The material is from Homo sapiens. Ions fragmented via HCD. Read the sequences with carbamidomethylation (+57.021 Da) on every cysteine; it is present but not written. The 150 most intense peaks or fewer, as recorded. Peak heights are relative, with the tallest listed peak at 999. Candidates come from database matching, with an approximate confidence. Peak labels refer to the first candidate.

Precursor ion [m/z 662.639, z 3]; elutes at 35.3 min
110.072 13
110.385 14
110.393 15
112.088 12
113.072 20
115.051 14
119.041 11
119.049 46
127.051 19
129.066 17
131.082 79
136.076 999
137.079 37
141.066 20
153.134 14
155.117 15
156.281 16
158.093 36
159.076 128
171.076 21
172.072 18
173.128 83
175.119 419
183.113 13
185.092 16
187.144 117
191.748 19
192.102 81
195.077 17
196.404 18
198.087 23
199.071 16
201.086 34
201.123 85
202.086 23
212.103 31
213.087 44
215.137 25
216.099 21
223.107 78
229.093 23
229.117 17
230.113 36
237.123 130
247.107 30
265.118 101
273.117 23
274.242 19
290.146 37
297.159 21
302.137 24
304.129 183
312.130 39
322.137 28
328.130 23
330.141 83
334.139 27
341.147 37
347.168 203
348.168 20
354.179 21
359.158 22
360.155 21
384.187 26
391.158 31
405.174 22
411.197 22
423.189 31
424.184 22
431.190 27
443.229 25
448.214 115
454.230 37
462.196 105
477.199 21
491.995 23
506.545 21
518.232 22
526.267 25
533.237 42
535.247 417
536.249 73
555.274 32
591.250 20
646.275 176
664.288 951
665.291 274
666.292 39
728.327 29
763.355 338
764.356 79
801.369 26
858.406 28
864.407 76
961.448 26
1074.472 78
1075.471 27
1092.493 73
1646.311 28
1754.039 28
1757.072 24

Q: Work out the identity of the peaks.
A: 112.088 imm(R-NH3) | 115.051 int GG | 129.066 int GA | 131.082 a2 | 136.076 imm(Y) | 137.079 imm(Y) isotope | 141.066 b2-H2O | 158.093 y1-NH3 | 159.076 b2 | 172.072 int GN | 173.128 int TV-CO | 175.119 y1 | 183.113 int TV-H2O | 187.144 int TL-CO | 201.086 int AE | 201.123 int TV | 212.103 int TGA-H2O | 215.137 int TL | 216.099 y4-NH3^2 | 229.093 int GGN | 229.117 int VE | 230.113 int TGA | 237.123 int YT-CO | 247.107 int YT-H2O | 265.118 int YT | 273.117 y2-NH3 | 290.146 y2 | 302.137 int AET | 304.129 b3-H2O | 322.137 b3 | 330.141 y3-NH3 | 347.168 y3 | 348.168 y3 isotope | 359.158 int TGAE | 405.174 b4-H2O | 423.189 b4 | 431.190 y4-NH3 | 448.214 y4 | 462.196 b5-H2O | 533.237 b6-H2O | 535.247 y5 | 536.249 y5 isotope | 646.275 y6-H2O | 664.288 y6 | 665.291 y6 isotope | 666.292 y6 2nd isotope | 763.355 y7 | 764.356 y7 isotope | 864.407 y8 | 1074.472 y11-H2O | 1075.471 y11-H2O isotope | 1092.493 y11

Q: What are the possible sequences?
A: ASYTGAETLGGNTVESTGDR
Estimated confidence: 0.99

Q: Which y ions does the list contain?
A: y1, y2, y3, y4, y5, y6, y7, y8 and y11.

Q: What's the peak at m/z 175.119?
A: The peak at m/z 175.119 is assigned to y1, which represents the last residue (R), charge 1+.